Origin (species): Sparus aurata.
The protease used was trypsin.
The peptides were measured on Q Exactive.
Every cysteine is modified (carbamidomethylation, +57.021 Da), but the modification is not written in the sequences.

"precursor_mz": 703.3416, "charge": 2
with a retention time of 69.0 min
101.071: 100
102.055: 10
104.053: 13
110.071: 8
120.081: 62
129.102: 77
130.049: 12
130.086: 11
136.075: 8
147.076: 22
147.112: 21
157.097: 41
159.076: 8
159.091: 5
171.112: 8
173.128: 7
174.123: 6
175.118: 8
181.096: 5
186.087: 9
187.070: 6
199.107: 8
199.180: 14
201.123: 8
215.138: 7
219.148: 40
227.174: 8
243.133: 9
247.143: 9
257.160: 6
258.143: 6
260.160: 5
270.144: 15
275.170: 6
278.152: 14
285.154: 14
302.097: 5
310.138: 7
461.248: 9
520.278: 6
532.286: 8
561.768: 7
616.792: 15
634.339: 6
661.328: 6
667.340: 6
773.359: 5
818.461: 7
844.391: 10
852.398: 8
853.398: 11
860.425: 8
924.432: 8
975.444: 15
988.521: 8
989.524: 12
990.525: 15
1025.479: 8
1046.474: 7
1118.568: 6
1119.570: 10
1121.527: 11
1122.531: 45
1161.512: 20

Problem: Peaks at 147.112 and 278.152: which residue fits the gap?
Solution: The residue mass of methionine (M) is 131.040, which matches the gap of 131.040.

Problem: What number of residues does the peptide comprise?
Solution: 13 residues.

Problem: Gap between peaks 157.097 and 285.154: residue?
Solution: Between the peaks lies a gap of 128.057, matching glutamine (Q), for which the residue mass is 128.059.

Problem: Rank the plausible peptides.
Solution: GVQPTASNMLEMK - very strong

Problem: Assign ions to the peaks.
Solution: 101.071 -> imm Q, 102.055 -> imm E, 104.053 -> imm M, 129.102 -> a2+, 130.086 -> y1-NH3+, 147.112 -> y1+, 157.097 -> b2+, 257.160 -> a3+, 270.144 -> int(PTA), 278.152 -> y2+, 285.154 -> b3+, 520.278 -> y4+, 852.398 -> y7+, 1121.527 -> y10+

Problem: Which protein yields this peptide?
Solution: Cysteine rich secretory protein 3 (CRISP3, A0A671VSM2), residues 67 to 79.

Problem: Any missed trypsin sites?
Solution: No.

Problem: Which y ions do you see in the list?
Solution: y1, y2, y4, y7 and y10.

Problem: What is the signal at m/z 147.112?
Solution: m/z 147.112 is identified as y1+, representing the last residue (K), charge 1+.